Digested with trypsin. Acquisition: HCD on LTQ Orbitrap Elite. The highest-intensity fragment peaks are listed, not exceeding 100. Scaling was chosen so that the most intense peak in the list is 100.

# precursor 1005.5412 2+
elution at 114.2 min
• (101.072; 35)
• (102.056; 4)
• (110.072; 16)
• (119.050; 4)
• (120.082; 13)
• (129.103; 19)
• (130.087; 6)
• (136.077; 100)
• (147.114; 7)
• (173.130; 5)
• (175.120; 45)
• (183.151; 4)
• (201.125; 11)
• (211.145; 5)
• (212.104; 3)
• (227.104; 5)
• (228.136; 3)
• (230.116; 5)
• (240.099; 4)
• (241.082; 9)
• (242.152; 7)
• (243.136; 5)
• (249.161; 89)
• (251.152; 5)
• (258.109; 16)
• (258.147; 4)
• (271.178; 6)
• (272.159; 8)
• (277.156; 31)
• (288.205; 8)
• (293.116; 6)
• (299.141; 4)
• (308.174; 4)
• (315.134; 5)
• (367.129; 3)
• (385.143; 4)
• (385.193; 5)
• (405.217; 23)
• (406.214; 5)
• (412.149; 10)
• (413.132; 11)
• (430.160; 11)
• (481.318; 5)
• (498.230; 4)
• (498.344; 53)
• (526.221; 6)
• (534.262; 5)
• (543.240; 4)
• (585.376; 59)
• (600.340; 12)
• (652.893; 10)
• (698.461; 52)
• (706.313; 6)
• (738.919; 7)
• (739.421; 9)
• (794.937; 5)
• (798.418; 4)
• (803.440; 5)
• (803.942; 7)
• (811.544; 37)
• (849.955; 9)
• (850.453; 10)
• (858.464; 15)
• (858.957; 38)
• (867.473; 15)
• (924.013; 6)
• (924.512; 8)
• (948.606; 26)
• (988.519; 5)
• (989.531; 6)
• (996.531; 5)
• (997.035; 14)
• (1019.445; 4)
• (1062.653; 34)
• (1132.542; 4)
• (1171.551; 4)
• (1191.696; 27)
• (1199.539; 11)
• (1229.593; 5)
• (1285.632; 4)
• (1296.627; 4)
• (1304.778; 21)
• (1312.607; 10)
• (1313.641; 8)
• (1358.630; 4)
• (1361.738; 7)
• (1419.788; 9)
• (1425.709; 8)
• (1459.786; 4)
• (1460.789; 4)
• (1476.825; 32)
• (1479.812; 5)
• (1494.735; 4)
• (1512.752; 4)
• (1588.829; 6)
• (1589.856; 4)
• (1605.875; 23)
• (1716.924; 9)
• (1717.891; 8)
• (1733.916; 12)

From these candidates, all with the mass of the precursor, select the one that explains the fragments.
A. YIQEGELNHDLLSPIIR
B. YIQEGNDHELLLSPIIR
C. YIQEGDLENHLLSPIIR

Answer: C
Count of matched b and y ions: 21 for A, 21 for B and 26 for C.

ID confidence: firm, 99%
Ions assigned: 101.072 is Q immonium, 102.056 is E immonium, 110.072 is H immonium, 136.077 is Y immonium, 173.130 is internal LS-CO, 175.120 is y1, 183.151 is internal PI-CO, 201.125 is internal LS, 211.145 is internal PI, 230.116 is internal QE-CO, 240.099 is internal QE-H2O, 242.152 is internal IQ, 243.136 is internal LE, 249.161 is a2, 251.152 is internal HL, 258.109 is internal QE, 271.178 is y2-NH3, 277.156 is b2, 288.205 is y2, 315.134 is internal QEG, 405.217 is b3, 430.160 is internal QEGD, 481.318 is y4-NH3, 498.344 is y4, 534.262 is b4, 585.376 is y5, 652.893 is y11^2+, 698.461 is y6, 706.313 is b6, 738.919 is y13^2+, 739.421 is y13^2+ isotope, 794.937 is y14-NH3^2+, 803.440 is y14^2+, 803.942 is y14^2+ isotope, 811.544 is y7, 858.464 is y15-H2O^2+, 858.957 is y15-NH3^2+, 867.473 is y15^2+, 924.013 is y16^2+, 924.512 is y16^2+ isotope, 948.606 is y8, 996.531 is p-H2O^2+, 997.035 is p-NH3^2+, 1062.653 is y9, 1171.551 is a10, 1191.696 is y10, 1199.539 is b10, 1304.778 is y11, 1419.788 is y12, 1425.709 is b12, 1459.786 is y13-NH3, 1460.789 is y13-NH3 isotope, 1476.825 is y13, 1494.735 is b13-H2O, 1512.752 is b13, 1588.829 is y14-NH3, 1605.875 is y14, 1716.924 is y15-NH3, 1733.916 is y15